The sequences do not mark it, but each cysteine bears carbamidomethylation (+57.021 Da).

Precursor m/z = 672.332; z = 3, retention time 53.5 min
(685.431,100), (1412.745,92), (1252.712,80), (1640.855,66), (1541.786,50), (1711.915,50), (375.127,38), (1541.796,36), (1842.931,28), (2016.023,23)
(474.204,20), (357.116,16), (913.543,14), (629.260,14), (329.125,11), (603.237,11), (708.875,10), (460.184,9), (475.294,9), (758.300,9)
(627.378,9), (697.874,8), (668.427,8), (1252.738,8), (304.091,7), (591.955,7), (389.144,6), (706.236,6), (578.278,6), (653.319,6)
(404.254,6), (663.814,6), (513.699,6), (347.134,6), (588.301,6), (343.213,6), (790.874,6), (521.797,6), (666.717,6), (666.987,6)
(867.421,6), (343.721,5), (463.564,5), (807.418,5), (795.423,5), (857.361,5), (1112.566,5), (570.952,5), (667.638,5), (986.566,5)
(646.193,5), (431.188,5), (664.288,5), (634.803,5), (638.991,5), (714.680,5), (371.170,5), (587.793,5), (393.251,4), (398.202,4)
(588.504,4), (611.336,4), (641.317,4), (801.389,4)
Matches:
1) GDMAVECPLEEVPLATKR 99%
PTMs: only the fixed ones; Calculated monoisotopic mass: 2013.9863 Da; Explained intensity: 59%; Bond coverage: 12 of 17; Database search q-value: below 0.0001; Observed mass: 2013.974 Da; Order not fixed by the main ion series: P8-L9, E11-V12, P13-L14, T16-R18
Peak assignments: y(3) = 404.254; y(4) = 475.294; y(6) = 685.431; y(6)(2+) = 343.213; y(8) = 913.543; y(9)(2+) = 521.797; y(11) = 1252.738; y(12) = 1412.745; y(13) = 1541.796; y(14) = 1640.855; y(15) = 1711.915; y(16) = 1842.931; y(17)(3+) = 653.319; b(3) = 304.091; b(4) = 375.127; b(5) = 474.204; b(6) = 603.237; y(12)-18(2+) = 697.874; b(4)-18 = 357.116; a(4) = 347.134; int(CPL) = 371.170; int(VEC) = 389.144; int(AVEC) = 460.184

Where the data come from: Digestion was done with trypsin.